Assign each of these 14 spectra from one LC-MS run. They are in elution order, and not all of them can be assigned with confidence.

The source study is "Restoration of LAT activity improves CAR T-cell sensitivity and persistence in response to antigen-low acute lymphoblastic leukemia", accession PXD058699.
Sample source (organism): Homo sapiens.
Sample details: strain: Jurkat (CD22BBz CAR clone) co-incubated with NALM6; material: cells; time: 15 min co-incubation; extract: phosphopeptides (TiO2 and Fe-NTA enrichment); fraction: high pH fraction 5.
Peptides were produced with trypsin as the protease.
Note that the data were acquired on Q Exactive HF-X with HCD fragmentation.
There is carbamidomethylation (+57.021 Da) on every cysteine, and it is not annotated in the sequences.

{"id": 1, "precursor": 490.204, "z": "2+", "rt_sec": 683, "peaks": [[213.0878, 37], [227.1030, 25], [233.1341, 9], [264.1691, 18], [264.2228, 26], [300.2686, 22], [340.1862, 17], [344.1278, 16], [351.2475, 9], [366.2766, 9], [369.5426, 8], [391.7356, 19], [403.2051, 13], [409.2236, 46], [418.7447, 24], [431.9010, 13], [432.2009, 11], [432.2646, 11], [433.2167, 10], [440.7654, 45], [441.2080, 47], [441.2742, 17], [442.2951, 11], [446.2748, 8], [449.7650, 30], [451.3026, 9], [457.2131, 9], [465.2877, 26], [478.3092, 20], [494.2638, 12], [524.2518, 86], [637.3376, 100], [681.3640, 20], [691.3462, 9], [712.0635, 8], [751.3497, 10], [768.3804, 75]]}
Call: S(ph)MSENAVR(+6)
Certainty: 60%
Assignments: 351.2475: y(3), 441.2080: p-H3PO4++, 465.2877: y(4), 681.3640: y(6)

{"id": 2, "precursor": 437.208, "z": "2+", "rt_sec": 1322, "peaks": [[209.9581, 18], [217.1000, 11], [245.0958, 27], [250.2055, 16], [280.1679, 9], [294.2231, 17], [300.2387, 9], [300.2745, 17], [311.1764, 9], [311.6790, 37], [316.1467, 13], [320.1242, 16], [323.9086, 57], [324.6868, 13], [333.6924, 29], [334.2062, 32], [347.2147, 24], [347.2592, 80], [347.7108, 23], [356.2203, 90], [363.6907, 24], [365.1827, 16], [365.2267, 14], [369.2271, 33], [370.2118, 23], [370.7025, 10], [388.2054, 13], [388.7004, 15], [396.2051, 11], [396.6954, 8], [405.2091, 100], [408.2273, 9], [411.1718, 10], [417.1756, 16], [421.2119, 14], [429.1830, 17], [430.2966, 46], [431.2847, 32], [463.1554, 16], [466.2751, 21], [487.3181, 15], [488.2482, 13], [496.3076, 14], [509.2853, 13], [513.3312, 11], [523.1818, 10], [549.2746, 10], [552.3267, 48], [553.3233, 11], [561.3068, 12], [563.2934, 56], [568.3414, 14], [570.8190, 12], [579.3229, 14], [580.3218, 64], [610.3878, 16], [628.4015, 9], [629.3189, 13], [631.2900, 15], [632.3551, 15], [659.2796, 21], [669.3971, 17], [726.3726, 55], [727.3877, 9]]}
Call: M(ox)PTT(ph)PVK(+4)
Certainty: 90%
Other contenders: M(ox)PT(ph)TPVK(+4) (5%)
Assignments for the first candidate: 217.1000: a(2), 245.0958: b(2), 250.2055: y(2), 347.2592: y(3), 363.6907: y(6)++, 405.2091: p-CH4SO++, 429.1830: b(4)-H3PO4, 430.2966: y(4)-H3PO4, 463.1554: b(4)-CH4SO, 628.4015: y(6)-H3PO4, 629.3189: y(5), 659.2796: b(6)-CH4SO, 726.3726: y(6)

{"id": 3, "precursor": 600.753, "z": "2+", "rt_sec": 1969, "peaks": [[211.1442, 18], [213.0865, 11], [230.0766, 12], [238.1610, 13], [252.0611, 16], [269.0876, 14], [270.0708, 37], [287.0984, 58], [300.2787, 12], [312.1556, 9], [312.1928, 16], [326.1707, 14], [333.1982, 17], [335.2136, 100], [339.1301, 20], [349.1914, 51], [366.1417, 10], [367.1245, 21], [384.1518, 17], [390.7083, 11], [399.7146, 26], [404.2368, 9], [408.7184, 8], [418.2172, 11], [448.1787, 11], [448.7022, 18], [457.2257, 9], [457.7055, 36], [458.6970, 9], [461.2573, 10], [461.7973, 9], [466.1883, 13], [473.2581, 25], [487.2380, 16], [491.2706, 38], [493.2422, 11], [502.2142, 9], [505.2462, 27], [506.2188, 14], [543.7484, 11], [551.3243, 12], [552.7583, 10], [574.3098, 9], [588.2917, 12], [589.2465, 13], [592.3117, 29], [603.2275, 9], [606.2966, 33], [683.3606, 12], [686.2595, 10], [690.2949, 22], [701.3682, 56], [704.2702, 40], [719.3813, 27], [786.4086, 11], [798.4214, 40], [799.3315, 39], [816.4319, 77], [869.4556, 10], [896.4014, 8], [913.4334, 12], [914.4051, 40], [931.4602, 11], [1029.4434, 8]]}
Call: no peptide assigned

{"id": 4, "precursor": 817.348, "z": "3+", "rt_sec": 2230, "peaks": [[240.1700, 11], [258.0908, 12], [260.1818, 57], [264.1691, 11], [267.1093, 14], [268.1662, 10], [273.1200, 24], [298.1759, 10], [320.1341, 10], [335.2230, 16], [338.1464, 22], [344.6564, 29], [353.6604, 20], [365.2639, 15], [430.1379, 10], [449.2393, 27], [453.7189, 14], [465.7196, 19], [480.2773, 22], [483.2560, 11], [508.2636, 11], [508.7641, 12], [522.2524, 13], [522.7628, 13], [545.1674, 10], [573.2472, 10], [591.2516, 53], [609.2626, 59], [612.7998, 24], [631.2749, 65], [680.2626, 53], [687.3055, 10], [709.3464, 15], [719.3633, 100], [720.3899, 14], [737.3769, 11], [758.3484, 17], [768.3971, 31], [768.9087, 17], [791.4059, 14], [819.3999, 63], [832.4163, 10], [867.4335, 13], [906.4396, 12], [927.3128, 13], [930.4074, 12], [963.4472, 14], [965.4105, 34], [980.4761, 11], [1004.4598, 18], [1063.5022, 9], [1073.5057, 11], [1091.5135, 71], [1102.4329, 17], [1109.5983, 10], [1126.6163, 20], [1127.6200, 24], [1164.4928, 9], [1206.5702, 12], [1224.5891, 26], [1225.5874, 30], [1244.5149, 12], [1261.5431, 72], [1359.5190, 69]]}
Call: HEAPSSPISGQPCGDDQNAS(ph)PSK(+4)
Certainty: 98%
Assignments: 258.0908: PC internal, 267.1093: b(2), 273.1200: SGQ internal, 298.1759: SPI internal, 320.1341: b(3)-H2O, 335.2230: y(3), 338.1464: b(3), 344.6564: b(7)-H2O++, 353.6604: b(7)++, 430.1379: PCGD internal, 453.7189: b(9)++, 483.2560: PISGQ internal, 545.1674: PCGDD internal, 591.2516: b(6)-H2O, 609.2626: b(6), 631.2749: y(12)-H3PO4++, 680.2626: y(12)++, 687.3055: y(6), 791.4059: a(8), 819.3999: b(8), 832.4163: y(8)-H3PO4, 906.4396: b(9), 963.4472: b(10), 1004.4598: y(10)-H3PO4, 1073.5057: b(11)-H2O, 1091.5135: b(11), 1102.4329: y(10), 1164.4928: y(11)-H3PO4, 1261.5431: y(12)-H3PO4, 1359.5190: y(12)

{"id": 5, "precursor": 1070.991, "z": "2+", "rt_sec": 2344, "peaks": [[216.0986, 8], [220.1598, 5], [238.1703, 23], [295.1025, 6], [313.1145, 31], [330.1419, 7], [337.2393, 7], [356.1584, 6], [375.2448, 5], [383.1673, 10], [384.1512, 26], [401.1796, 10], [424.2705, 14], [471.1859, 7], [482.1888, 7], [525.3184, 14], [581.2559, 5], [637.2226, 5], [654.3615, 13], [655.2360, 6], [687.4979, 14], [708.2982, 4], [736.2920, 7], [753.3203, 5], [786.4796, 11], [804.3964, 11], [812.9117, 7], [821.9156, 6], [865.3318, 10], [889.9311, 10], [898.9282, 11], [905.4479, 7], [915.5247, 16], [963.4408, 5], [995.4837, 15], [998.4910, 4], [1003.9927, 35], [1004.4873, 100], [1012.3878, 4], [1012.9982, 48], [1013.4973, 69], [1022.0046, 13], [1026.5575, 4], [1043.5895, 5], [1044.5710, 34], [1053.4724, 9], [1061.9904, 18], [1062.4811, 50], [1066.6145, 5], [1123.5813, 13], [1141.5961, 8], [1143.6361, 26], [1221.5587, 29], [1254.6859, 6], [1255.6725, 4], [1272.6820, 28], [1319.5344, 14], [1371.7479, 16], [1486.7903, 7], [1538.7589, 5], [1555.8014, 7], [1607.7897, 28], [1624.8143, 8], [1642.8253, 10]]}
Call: QSNASS(ph)DVEVEEK(+4)ETSVSK(+4)
Certainty: 95%
Assignments: 216.0986: b(2), 220.1598: y(2)-H2O, 238.1703: y(2), 313.1145: b(3)-NH3, 330.1419: b(3), 337.2393: y(3), 383.1673: b(4)-H2O, 384.1512: b(4)-NH3, 401.1796: b(4), 424.2705: y(4), 471.1859: b(5)-NH3, 525.3184: y(5), 654.3615: y(6), 786.4796: y(7), 821.9156: y(15)-H3PO4++, 915.5247: y(8), 963.4408: y(17)++, 1022.0046: p-H3PO4++, 1026.5575: y(9)-H2O, 1044.5710: y(9), 1061.9904: p-H2O++, 1062.4811: p-NH3++, 1143.6361: y(10), 1272.6820: y(11), 1371.7479: y(12), 1555.8014: y(14)-H3PO4, 1642.8253: y(15)-H3PO4

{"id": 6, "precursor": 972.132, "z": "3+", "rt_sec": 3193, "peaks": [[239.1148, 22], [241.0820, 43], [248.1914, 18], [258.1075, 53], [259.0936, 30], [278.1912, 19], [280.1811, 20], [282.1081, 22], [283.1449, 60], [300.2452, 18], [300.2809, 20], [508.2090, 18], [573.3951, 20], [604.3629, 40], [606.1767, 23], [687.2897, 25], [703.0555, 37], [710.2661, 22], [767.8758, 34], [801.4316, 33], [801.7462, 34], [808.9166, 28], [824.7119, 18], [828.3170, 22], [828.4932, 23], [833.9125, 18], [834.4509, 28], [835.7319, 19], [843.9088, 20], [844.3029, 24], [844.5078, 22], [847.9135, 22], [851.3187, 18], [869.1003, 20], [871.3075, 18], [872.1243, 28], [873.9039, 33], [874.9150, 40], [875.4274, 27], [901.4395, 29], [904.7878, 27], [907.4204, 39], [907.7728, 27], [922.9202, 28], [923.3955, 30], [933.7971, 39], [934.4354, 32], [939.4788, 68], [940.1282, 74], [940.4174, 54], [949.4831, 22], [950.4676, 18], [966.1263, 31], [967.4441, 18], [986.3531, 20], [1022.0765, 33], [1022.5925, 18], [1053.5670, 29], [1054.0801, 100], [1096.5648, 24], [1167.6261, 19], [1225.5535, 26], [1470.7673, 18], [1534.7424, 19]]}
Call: DSPDS(ph)PEPPNK(+4)K(+4)PLVEM(ox)DETPQVEK(+4)
Certainty: 55%
Other contenders: DS(ph)PDSPEPPNK(+4)K(+4)PLVEM(ox)DETPQVEK(+4) (35%)
Assignments for the first candidate: 280.1811: y(2), 282.1081: b(3)-H2O, 573.3951: PPNK(+4)K(+4) internal, 604.3629: y(5), 710.2661: b(7)-H3PO4, 767.8758: y(13)++, 834.4509: y(7), 901.4395: b(16)-NH3++, 933.7971: y(24)+++, 939.4788: p-H3PO4+++, 949.4831: y(8), 966.1263: p-H2O+++, 1022.0765: y(18)-CH4SO++, 1054.0801: y(18)++, 1225.5535: y(10), 1470.7673: y(13)-CH4SO, 1534.7424: y(13)

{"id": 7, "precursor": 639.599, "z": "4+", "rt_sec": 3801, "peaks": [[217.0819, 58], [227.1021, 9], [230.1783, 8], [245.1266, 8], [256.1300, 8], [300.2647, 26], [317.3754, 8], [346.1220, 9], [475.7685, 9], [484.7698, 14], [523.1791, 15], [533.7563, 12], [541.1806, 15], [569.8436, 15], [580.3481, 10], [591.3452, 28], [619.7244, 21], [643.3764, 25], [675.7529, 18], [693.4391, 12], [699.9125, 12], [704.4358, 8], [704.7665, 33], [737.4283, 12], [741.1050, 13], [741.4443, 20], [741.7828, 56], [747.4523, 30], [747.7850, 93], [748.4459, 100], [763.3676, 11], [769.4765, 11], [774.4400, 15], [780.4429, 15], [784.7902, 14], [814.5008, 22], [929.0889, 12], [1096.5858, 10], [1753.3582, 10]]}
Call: SEESVS(ph)PK(+4)K(+4)PLFLQQPSELR(+6)R(+6)
Certainty: 65%
Other contenders: SEES(ph)VSPK(+4)K(+4)PLFLQQPSELR(+6)R(+6) (20%)
Assignments for the first candidate: 217.0819: b(2), 346.1220: b(3), 569.8436: y(9)++, 619.7244: y(15)+++, 643.3764: y(10)++, 699.9125: y(11)++, 737.4283: y(18)+++, 748.4459: y(12)++, 769.4765: y(6), 780.4429: y(19)+++, 814.5008: y(13)++, 929.0889: y(15)++

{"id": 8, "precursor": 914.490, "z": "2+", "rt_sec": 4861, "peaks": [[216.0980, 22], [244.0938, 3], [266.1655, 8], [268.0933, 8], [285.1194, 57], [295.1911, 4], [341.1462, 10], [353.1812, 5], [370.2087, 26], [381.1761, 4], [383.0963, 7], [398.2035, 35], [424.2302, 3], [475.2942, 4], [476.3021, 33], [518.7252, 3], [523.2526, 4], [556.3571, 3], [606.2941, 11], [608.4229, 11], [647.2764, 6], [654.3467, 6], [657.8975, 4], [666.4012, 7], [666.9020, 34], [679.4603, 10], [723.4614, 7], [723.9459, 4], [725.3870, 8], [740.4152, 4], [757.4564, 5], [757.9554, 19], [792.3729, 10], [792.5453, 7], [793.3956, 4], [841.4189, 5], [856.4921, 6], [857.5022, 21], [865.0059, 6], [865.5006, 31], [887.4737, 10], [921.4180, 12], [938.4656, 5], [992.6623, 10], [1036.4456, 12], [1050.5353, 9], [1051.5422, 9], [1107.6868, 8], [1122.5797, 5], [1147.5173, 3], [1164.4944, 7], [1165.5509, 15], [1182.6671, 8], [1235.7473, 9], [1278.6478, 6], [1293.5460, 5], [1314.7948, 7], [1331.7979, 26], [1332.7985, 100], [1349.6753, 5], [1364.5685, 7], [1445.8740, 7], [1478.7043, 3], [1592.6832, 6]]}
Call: SQS(ph)LPGADSLLAK(+4)PIDK(+4)
Certainty: 99%
Assignments: 216.0980: b(2), 244.0938: GAD internal, 266.1655: y(2), 285.1194: b(3)-H3PO4, 341.1462: PGAD internal, 383.0963: b(3), 398.2035: b(4)-H3PO4, 476.3021: y(4), 608.4229: y(5), 657.8975: y(13)-H2O++, 666.9020: y(13)++, 679.4603: y(6), 757.9554: y(15)-H3PO4++, 792.5453: y(7), 865.5006: p-H3PO4++, 938.4656: b(10)-H3PO4, 992.6623: y(9), 1036.4456: b(10), 1051.5422: b(11)-H3PO4, 1107.6868: y(10), 1122.5797: b(12)-H3PO4, 1235.7473: y(12), 1314.7948: y(13)-H2O, 1332.7985: y(13), 1445.8740: y(14)

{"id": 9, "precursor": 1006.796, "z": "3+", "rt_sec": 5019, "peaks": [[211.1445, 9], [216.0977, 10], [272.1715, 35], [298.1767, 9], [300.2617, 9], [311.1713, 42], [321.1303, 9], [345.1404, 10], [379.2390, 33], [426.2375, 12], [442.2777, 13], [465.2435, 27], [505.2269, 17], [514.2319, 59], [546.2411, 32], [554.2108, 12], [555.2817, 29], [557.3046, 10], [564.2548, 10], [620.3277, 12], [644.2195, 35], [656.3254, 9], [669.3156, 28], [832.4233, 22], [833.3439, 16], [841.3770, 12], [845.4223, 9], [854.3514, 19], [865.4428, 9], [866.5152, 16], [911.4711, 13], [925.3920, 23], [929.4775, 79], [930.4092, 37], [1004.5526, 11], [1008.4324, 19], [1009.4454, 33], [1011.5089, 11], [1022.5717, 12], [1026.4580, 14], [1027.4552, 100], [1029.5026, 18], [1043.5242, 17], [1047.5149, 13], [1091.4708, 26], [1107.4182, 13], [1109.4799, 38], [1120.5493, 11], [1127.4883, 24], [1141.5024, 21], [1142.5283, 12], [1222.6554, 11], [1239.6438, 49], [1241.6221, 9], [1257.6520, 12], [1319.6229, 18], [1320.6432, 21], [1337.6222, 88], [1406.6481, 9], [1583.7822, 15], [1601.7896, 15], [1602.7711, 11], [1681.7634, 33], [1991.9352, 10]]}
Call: HGGS(ph)PQPLATTPLSQEPVNPPSEAS(ph)PTR(+6)
Certainty: 85%
Other contenders: HGGS(ph)PQPLATTPLSQEPVNPPS(ph)EASPTR(+6) (15%)
Assignments for the first candidate: 211.1445: PL internal, 216.0977: SQ internal, 298.1767: PLS internal, 311.1713: PVN internal, 321.1303: b(4)-H3PO4, 345.1404: SQE internal, 379.2390: y(3), 426.2375: PLSQ internal, 465.2435: y(9)-H3PO4++, 505.2269: y(9)-H2O++, 514.2319: y(9)++, 546.2411: y(4), 555.2817: PLSQE internal, 564.2548: b(11)++, 620.3277: b(13)-H3PO4++, 644.2195: b(6), 669.3156: b(13)++, 832.4233: y(8)-H3PO4, 833.3439: y(7), 841.3770: b(16)++, 854.3514: b(8), 925.3920: b(9), 929.4775: y(9)-H3PO4, 930.4092: y(8), 1008.4324: b(10)-H2O, 1009.4454: y(9)-H2O, 1026.4580: b(10), 1027.4552: y(9), 1029.5026: b(11)-H3PO4, 1043.5242: y(10)-H3PO4, 1047.5149: y(19)++, 1109.4799: b(11)-H2O, 1127.4883: b(11), 1141.5024: y(10), 1239.6438: b(13)-H3PO4, 1319.6229: b(13)-H2O, 1337.6222: b(13), 1406.6481: b(14)-H2O, 1583.7822: b(16)-H3PO4, 1681.7634: b(16), 1991.9352: b(19)

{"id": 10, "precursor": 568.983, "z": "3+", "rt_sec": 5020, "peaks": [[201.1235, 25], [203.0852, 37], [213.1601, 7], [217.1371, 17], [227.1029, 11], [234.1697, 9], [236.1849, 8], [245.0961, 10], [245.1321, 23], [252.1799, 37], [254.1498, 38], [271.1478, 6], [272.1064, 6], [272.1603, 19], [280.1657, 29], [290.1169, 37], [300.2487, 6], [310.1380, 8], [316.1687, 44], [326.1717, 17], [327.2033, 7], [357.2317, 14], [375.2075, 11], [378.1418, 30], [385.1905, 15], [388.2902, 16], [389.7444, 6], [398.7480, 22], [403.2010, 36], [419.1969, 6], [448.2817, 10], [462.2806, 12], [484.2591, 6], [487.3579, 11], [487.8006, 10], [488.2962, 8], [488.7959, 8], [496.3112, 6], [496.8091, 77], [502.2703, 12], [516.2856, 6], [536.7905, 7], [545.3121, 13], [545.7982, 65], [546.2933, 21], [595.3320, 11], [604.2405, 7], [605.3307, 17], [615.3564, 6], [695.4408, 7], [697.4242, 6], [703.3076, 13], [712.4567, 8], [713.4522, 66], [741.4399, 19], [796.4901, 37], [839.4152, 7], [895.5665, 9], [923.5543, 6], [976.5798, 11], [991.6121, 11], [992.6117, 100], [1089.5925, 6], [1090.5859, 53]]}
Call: unidentified

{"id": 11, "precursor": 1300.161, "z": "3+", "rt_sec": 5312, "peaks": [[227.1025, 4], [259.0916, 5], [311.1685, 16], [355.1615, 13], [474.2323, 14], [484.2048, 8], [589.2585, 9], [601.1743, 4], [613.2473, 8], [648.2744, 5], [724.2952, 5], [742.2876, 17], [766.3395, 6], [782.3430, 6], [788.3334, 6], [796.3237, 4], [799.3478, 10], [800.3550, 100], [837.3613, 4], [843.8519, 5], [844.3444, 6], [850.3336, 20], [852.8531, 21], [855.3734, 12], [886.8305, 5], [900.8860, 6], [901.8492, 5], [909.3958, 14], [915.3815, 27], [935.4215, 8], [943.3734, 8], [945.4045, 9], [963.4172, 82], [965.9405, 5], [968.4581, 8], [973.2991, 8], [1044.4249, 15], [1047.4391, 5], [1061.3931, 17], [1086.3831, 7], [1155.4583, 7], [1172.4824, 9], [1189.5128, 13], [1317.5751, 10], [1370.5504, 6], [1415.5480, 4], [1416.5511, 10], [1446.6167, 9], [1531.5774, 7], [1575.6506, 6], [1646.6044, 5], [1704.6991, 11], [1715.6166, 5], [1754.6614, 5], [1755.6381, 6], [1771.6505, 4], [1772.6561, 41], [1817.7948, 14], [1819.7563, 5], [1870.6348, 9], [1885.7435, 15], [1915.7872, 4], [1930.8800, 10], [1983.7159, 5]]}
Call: GSAPHS(ph)ESDLPEQEEEILGS(ph)DDDEQEDPNDYCK(+4)
Certainty: 40%
Other contenders: GSAPHSES(ph)DLPEQEEEILGS(ph)DDDEQEDPNDYCK(+4) (35%); GS(ph)APHSESDLPEQEEEILGS(ph)DDDEQEDPNDYCK(+4) (25%)
Assignments for the first candidate: 227.1025: PE internal, 259.0916: EE internal, 311.1685: y(2), 355.1615: PEQ internal, 474.2323: y(3), 484.2048: PEQE internal, 589.2585: y(4), 613.2473: PEQEE internal, 648.2744: b(7)-H3PO4, 742.2876: PEQEEE internal, 782.3430: y(6)-H2O, 788.3334: b(15)-H3PO4++, 800.3550: y(6), 850.3336: b(9)-H3PO4, 852.8531: b(16)-H3PO4++, 886.8305: y(15)-H3PO4++, 901.8492: b(16)++, 909.3958: b(17)-H3PO4++, 915.3815: y(7), 943.3734: y(16)-H3PO4++, 963.4172: b(10)-H3PO4, 965.9405: b(18)-H3PO4++, 1044.4249: y(8), 1061.3931: b(10), 1155.4583: y(9)-NH3, 1172.4824: y(9), 1189.5128: b(12)-H3PO4, 1317.5751: b(13)-H3PO4, 1370.5504: y(23)-H3PO4++, 1415.5480: b(13), 1416.5511: y(11), 1446.6167: b(14)-H3PO4, 1531.5774: y(12), 1575.6506: b(15)-H3PO4, 1646.6044: y(13), 1704.6991: b(16)-H3PO4, 1715.6166: y(14)-H3PO4, 1772.6561: y(15)-H3PO4, 1817.7948: b(17)-H3PO4, 1870.6348: y(15), 1885.7435: y(16)-H3PO4, 1930.8800: b(18)-H3PO4, 1983.7159: y(16)

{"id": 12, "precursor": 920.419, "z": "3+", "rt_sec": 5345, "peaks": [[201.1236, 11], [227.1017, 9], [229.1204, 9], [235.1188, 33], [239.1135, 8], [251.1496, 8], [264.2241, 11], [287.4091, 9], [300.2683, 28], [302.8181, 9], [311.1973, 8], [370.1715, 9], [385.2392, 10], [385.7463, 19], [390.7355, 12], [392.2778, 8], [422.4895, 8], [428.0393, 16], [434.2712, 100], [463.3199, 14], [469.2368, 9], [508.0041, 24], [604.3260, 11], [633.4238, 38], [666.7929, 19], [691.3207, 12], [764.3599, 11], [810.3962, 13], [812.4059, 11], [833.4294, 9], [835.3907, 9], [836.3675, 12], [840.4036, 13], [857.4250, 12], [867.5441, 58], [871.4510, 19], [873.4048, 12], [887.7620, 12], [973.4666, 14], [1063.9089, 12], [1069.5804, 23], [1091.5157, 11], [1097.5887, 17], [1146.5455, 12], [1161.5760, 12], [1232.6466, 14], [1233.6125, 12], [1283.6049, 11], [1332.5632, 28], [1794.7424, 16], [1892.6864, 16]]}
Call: AALDCS(ph)TSHLDEFYSDPHAVAGALK(+4)
Certainty: 45%
Other contenders: AALDCSTS(ph)HLDEFYSDPHAVAGALK(+4) (30%); AALDCST(ph)SHLDEFYSDPHAVAGALK(+4) (15%)
Assignments for the first candidate: 201.1236: LD-CO internal, 229.1204: LD internal, 235.1188: PH internal, 251.1496: HL internal, 264.2241: y(2), 385.7463: y(8)++, 392.2778: y(4), 434.2712: y(9)++, 463.3199: y(5), 633.4238: y(7), 812.4059: y(15)++, 867.5441: y(9), 887.7620: p-H3PO4+++, 1063.9089: b(18)++, 1069.5804: y(11), 1232.6466: y(12), 1794.7424: b(16)-H3PO4, 1892.6864: b(16)

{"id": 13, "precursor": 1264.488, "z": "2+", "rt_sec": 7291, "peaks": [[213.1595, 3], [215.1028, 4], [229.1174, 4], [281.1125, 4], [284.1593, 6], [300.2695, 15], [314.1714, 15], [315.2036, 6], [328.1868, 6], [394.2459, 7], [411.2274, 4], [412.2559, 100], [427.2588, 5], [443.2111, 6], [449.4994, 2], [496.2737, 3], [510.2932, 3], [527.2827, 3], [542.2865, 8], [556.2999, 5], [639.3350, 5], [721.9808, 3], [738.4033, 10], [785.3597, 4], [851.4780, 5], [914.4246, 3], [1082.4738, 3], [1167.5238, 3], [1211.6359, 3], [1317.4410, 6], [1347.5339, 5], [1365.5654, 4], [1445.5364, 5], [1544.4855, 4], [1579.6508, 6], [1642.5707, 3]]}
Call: VDVIDLT(ph)IES(ph)SS(ph)DEEEDPPAK
Certainty: 25%
Other contenders: VDVIDLT(ph)IES(ph)S(ph)SDEEEDPPAK (25%); VDVIDLT(ph)IESS(ph)S(ph)DEEEDPPAK (25%); VDVIDLTIES(ph)S(ph)S(ph)DEEEDPPAK (20%)
Assignments for the first candidate: 213.1595: VI internal, 215.1028: b(2), 229.1174: ID internal, 314.1714: b(3), 315.2036: y(3), 328.1868: DVI internal, 394.2459: y(4)-H2O, 412.2559: y(4), 427.2588: b(4), 443.2111: DVID internal, 527.2827: y(5), 542.2865: b(5), 738.4033: b(7)-H3PO4, 785.3597: y(7)

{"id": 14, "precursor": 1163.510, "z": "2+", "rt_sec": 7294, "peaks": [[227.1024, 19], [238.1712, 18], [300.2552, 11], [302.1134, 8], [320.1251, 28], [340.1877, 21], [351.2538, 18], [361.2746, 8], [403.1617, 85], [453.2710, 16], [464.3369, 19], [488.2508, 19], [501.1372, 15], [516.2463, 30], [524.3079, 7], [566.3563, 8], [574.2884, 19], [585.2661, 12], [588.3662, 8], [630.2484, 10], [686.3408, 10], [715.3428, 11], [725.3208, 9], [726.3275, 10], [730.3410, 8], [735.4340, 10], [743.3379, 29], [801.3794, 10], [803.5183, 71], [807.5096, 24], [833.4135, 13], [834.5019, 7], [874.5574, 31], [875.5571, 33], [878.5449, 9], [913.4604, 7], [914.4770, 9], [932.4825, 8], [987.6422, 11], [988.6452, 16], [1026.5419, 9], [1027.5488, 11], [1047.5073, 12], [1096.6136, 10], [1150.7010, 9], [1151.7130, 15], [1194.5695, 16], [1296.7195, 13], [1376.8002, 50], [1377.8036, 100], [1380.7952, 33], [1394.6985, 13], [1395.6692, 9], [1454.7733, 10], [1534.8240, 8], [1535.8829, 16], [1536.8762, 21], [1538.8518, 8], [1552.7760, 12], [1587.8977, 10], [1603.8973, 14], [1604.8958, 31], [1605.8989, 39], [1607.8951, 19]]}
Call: AADDDNGDGTSLFDVFSAS(ph)PLK(+4)
Certainty: 85%
Other contenders: AADDDNGDGTSLFDVFS(ph)ASPLK(+4) (5%)
Assignments for the first candidate: 361.2746: y(3), 588.3662: y(6)-H3PO4, 686.3408: y(6), 735.4340: y(7)-H3PO4, 833.4135: y(7), 834.5019: y(8)-H3PO4, 914.4770: y(8)-H2O, 932.4825: y(8), 1047.5073: y(9), 1096.6136: y(10)-H3PO4, 1194.5695: y(10), 1296.7195: y(12)-H3PO4, 1394.6985: y(12), 1454.7733: y(14)-H3PO4, 1552.7760: y(14)